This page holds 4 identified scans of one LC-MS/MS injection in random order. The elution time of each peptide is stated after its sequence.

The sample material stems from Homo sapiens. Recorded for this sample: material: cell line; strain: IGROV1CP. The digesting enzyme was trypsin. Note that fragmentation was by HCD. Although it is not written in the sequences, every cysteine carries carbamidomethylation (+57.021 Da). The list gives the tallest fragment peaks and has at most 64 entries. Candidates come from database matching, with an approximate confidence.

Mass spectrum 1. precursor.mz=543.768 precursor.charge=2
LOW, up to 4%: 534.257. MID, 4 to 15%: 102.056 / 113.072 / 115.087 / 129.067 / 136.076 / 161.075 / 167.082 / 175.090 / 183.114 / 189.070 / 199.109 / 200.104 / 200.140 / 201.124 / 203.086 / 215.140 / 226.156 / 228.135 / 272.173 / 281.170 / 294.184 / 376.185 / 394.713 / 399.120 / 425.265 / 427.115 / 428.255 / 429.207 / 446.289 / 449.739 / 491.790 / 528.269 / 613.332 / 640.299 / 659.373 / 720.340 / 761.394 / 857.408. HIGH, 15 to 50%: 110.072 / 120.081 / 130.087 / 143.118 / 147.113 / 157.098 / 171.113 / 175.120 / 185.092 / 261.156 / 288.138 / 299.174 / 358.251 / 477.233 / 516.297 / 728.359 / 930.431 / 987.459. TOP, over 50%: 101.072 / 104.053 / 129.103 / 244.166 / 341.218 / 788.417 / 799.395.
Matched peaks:
y1 +K	147.113
y2 +P	244.166
y3 +P	341.218
y4 +S	428.255
y6 +AN	613.332
y7 +D	728.359
y8 +A	799.395
y9 +M	930.431
y10 +G	987.459
b2 +VG	157.098
b3 +M	288.138
y1-17	130.087
y2-18	226.156
a2	129.103
internal-GM-28	161.075
internal-SP-18	167.082
internal-MA-28	175.090
internal-SP	185.092
internal-GM	189.070
internal-MA	203.086
Imm-M	104.053
Peptide matches:
1. VGMADANSPPK: almost certain
RT (min): 44.2

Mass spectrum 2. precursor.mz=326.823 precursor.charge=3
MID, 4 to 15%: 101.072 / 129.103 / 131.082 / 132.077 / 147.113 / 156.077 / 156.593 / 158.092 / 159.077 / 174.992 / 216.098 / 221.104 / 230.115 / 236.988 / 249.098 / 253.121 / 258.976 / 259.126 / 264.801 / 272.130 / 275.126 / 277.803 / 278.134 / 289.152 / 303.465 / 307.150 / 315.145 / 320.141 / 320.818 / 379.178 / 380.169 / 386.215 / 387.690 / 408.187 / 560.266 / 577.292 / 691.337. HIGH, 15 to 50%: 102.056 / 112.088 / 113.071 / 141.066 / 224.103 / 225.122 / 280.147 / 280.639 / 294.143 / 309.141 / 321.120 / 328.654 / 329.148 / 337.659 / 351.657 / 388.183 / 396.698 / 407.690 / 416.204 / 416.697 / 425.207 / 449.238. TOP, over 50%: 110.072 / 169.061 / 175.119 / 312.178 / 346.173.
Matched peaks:
y1 +R	175.119
y2 +H	312.178
y2(2+)	156.593
y3 +H	449.238
y3(2+)	225.122
y4 +Q	577.292
y4(2+)	289.152
y5 +N	691.337
y5(2+)	346.173
y6(2+) +T	396.698
y6(3+)	264.801
y7(2+) +G	425.207
y1-17	158.092
y4-17	560.266
y4-17(2+)	280.639
y5-17(2+)	337.659
y6-18(2+)	387.690
y6-17(2+)	388.183
y7-18(2+)	416.204
y7-17(2+)	416.697
b2-18	169.061
a1	102.056
a2	159.077
precursor-18(3+)	320.818
internal-TN	216.098
internal-HH	275.126
internal-NQH	380.169
Imm-Q	101.072
Imm-H	110.072
Imm-R-17	112.088
Peptide matches:
1. EGTNQHHR: almost certain
RT (min): 2.8

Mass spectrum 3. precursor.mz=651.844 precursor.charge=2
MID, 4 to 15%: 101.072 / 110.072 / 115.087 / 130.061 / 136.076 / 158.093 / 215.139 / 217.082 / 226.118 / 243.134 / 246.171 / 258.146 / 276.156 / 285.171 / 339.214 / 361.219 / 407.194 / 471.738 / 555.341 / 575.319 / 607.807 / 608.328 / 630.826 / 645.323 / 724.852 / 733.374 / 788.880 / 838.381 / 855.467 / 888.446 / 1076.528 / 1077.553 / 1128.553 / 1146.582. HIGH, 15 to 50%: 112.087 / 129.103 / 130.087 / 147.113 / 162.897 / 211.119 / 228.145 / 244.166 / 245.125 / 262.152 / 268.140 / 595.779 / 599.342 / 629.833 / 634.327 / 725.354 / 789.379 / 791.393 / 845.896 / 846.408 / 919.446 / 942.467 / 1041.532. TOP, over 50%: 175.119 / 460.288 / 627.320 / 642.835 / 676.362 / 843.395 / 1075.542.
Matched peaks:
y1 +R	175.119
y2 +S	262.152
y3 +V	361.219
y4 +V	460.288
y5 +D	575.319
y6 +T	676.362
y7 +D	791.393
y8 +Q	919.446
y10 +GV	1075.542
b2 +AR	228.145
b3 +G	285.171
b6 +VQD	627.320
b8 +TD	843.395
b9 +V	942.467
b9(2+)	471.738
b10 +V	1041.532
b11 +S	1128.553
y1-17	158.093
y2-17	245.125
y11-17(2+)	607.807
b2-17	211.119
b3-17	268.140
precursor-18(2+)	642.835
internal-DT	217.082
Imm-Q	101.072
Imm-R-17	112.087
Peptide matches:
1. ARGVQDTDVVSR: almost certain
RT (min): 39.1

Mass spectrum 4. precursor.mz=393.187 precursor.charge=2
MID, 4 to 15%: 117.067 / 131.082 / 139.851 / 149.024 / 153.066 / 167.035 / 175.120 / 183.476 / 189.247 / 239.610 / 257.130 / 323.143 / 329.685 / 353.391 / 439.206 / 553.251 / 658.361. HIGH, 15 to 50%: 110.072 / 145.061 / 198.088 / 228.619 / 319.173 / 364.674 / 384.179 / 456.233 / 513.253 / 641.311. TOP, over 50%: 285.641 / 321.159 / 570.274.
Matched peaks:
y1 +R	175.120
y3 +GS	319.173
y4 +H	456.233
y4(2+)	228.619
y5 +G	513.253
y5(2+)	257.130
y6 +G	570.274
y6(2+)	285.641
y7 +A	641.311
y7(2+)	321.159
y8(2+) +S	364.674
b2 +GS	145.061
y4-17	439.206
y6-17	553.251
b3-18	198.088
a2	117.067
precursor-18(2+)	384.179
Imm-H	110.072
Peptide matches:
1. GSAGGHGSR: almost certain
RT (min): 1.7